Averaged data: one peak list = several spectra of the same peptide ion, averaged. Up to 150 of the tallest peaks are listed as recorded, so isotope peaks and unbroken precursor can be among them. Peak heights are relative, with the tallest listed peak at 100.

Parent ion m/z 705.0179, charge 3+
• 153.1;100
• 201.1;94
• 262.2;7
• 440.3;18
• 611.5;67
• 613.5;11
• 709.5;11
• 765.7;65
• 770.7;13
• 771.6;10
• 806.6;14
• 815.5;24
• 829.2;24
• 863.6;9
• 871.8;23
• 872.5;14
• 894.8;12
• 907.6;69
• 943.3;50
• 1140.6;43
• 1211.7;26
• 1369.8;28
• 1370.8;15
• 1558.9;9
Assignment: PMPMVGMGTASFPVVHEAVR (90%)
Modified residues: none; Molecular formula: C93H149N25O25S3; Calculated mass: 2112.0319 Da; Share of listed intensity explained: 53%; Cleavages seen: 8 of 19; Order taken from the database: P1-M2, V5-G6, G8-T9, S11-V15, H16-R20
Labelled peaks: 611.5 y5; 1140.6 y10; 1211.7 y11; 1369.8 y13; 829.2 y16++; 894.8 y17++; 943.3 y18++; 613.5 b6; 770.7 y15-H2O++; 440.3 b4-NH3; 201.1 a2; 1370.8 y13 13C

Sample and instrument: The sample was taken from Zea mays. Fragment ions were generated by HCD. The fragment scans are low resolution (about ±0.5 m/z).